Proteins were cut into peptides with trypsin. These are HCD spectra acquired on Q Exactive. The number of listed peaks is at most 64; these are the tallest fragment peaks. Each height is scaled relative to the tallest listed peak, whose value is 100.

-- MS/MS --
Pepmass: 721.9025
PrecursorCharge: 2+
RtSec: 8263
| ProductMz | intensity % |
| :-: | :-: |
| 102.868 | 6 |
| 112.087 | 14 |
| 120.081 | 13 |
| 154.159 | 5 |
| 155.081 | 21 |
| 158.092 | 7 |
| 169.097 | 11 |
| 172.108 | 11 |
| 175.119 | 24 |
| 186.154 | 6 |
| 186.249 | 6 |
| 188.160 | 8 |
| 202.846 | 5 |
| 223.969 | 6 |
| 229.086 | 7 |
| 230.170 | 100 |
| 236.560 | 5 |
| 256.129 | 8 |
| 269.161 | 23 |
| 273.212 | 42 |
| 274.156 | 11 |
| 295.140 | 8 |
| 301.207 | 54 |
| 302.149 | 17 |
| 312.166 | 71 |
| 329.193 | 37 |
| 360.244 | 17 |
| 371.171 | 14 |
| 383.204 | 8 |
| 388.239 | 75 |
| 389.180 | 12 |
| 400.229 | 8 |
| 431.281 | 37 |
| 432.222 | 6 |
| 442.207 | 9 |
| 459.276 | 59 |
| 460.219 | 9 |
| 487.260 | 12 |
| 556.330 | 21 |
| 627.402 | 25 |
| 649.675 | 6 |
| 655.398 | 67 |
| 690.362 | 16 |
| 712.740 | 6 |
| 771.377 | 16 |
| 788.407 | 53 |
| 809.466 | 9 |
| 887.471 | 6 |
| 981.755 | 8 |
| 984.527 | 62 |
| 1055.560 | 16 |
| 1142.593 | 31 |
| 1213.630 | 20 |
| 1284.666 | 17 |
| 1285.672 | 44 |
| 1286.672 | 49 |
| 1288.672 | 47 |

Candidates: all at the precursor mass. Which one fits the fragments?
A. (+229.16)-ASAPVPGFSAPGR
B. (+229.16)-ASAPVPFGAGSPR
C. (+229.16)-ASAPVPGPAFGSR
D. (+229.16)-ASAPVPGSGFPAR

Final answer: A, (+229.16)-ASAPVPGFSAPGR. Matched b and y ions stand at 15 for A, 12 for B, 12 for C and 12 for D.

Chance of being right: 0.99
Assigned peaks:
112.087 → imm(R-NH3)
120.081 → imm(F)
155.081 → PG internal
158.092 → y1-NH3
169.097 → AP internal
175.119 → y1
230.170 → intact tag
256.129 → SAP internal
273.212 → a1
301.207 → b1
302.149 → PGF internal
312.166 → y3-NH3
329.193 → y3
360.244 → a2
383.204 → y4-NH3
388.239 → b2
389.180 → PGFS internal
400.229 → y4
431.281 → a3
459.276 → b3
460.219 → PGFSA internal
487.260 → y5
556.330 → b4
627.402 → a5
655.398 → b5
771.377 → y8-NH3
788.407 → y8
809.466 → b7
887.471 → y9
984.527 → y10
1055.560 → y11
1142.593 → y12